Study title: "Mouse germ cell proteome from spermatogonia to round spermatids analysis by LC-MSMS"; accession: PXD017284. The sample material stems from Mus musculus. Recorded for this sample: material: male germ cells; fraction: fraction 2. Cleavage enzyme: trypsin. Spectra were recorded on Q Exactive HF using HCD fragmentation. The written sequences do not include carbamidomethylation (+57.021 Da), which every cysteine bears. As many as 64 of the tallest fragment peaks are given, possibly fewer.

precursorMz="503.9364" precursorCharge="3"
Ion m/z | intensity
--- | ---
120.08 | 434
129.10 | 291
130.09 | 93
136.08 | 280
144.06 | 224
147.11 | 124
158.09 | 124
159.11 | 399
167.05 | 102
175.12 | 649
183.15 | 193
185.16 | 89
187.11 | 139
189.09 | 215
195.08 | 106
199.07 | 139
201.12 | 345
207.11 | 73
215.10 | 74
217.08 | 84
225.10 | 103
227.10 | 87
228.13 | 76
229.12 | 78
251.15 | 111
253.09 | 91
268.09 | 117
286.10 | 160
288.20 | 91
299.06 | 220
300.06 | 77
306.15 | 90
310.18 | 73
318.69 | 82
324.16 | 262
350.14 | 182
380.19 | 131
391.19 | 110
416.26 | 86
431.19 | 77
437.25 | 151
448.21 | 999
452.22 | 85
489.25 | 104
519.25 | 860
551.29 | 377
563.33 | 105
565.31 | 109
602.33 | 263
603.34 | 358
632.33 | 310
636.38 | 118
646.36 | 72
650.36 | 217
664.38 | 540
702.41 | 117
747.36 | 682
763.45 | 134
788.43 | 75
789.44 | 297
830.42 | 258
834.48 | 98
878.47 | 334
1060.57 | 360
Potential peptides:
* VSHLNLVDLAGSER: secure
PTMs: none
Formula: C64H108N20O22
Calculated mass: 1508.7947 Da
Precursor error: -4.9 ppm
Intensity explained: 57%
Backbone bonds with an ion: 11 of 13
Source protein: Centromere-associated protein E (Cenpe, Q6RT24)
Residues: 228-241
Organism: Mus musculus
Order taken from the database: V1-S2, S12-E13
Peak labels: y1-NH3 = 158.09, a2 = 159.11, y1 = 175.12, b2 = 187.11, internal SE-CO = 189.09, internal SE-H2O = 199.07, internal DL-CO = 201.12, internal VD = 215.10, internal SE = 217.08, internal SH = 225.10, internal LN = 228.13, internal DL = 229.12, internal HL = 251.15, b3-H2O = 306.15, b3 = 324.16, y3 = 391.19, y4-NH3 = 431.19, b4 = 437.25, y4 = 448.21, internal SHLN = 452.22, y5 = 519.25, b5 = 551.29, y6 = 632.33, a6 = 636.38, b6-H2O = 646.36, b6 = 664.38, y7 = 747.36, b7 = 763.45, b8 = 878.47